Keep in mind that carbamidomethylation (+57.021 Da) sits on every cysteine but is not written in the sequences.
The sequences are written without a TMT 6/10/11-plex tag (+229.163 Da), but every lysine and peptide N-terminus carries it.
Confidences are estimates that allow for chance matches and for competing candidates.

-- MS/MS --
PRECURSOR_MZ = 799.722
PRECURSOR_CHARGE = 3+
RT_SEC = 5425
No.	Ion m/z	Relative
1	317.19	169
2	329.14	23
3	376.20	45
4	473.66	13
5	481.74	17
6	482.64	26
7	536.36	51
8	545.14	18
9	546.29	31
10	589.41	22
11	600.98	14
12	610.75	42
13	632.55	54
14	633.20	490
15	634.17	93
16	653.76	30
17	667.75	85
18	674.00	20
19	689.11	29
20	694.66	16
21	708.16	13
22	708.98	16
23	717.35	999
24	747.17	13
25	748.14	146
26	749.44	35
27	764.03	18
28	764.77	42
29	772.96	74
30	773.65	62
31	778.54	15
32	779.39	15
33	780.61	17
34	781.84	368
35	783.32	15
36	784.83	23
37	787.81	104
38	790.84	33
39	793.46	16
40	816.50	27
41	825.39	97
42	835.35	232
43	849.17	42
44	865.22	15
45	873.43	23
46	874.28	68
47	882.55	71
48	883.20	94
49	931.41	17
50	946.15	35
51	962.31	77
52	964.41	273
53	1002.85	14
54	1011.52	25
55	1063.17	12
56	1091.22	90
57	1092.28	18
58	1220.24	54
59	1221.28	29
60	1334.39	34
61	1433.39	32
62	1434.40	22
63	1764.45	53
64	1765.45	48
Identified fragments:
y3^2	317.19
b1	329.14
y1	376.20
y6^2	482.64
y2	536.36
y8^2	589.41
b8^2	610.75
y3	633.20
y3 isotope	634.17
y9^2	653.76
b9^2	667.75
b4	689.11
b10^2	717.35
y4	748.14
b11^2	781.84
b12^2	825.39
y5	835.35
b5	849.17
b13^2	883.20
y6-18	946.15
b6	962.31
y6	964.41
b15^2	1011.52
b7	1091.22
b7 isotope	1092.28
b8	1220.24
b8 isotope	1221.28
b9	1334.39
b10	1433.39
b10 isotope	1434.40
b13	1764.45
b13 isotope	1765.45
ID: VSCLCLEENVESDPCK (0.99)
PTMs: only the fixed ones
Share of listed intensity explained: 80%
Cleavages seen: 13 of 15
Taxon: Mus musculus
Observed mass: 2396.144 Da
Residues the ladder does not order: S2-L4

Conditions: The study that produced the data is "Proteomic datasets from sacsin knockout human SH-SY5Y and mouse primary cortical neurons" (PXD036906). The analysed material came from Mus musculus. The digest was prepared with trypsin. Precursor fragmentation: CID. Fragment tolerance: 0.5 m/z.